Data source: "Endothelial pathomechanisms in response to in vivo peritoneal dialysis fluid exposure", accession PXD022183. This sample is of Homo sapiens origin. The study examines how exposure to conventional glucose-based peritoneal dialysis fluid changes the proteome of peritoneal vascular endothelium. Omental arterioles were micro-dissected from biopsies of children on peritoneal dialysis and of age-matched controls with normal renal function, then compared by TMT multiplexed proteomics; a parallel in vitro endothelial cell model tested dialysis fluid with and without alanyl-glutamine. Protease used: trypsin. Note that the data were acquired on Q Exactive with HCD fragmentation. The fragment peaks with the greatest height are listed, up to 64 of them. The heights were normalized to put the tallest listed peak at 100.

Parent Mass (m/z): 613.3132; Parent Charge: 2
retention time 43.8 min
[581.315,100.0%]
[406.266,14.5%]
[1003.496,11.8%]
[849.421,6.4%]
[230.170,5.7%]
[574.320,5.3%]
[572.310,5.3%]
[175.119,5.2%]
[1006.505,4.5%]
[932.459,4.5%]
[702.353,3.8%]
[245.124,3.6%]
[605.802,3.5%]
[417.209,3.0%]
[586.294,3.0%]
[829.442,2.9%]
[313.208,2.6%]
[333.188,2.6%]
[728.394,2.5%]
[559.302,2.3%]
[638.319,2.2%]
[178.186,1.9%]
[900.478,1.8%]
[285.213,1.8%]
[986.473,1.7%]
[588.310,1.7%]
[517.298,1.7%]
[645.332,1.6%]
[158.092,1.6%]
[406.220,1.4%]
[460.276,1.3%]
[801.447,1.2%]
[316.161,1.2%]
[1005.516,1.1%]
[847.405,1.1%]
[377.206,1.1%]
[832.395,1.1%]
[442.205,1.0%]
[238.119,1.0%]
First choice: (tmt)-M(ox)FGGPGTASR
Estimated probability: 0.99
Backbone bonds with an ion: 6 of 9
Protein: Vimentin (VIM, P08670)
Position in protein: 14-23
Order not shown by the fragments: P5-T7, A8-S9
Matched peaks:
* 175.12 = y1
* 333.19 = y3
* 588.31 = y6
* 645.33 = y7
* 702.35 = y8
* 849.42 = y9
* 377.21 = b1
* 638.32 = b4
* 158.09 = y1-NH3
* 245.12 = y2-NH3
* 316.16 = y3-NH3
* 417.21 = y4-NH3
* 832.40 = y9-NH3
* 460.28 = b2-CH4SO
* 517.30 = b3-CH4SO
* 574.32 = b4-CH4SO
* 728.39 = b6-CH4SO
* 829.44 = b7-CH4SO
* 900.48 = b8-CH4SO
* 581.32 = parent-CH4SO(2+)
* 230.17 = tag ion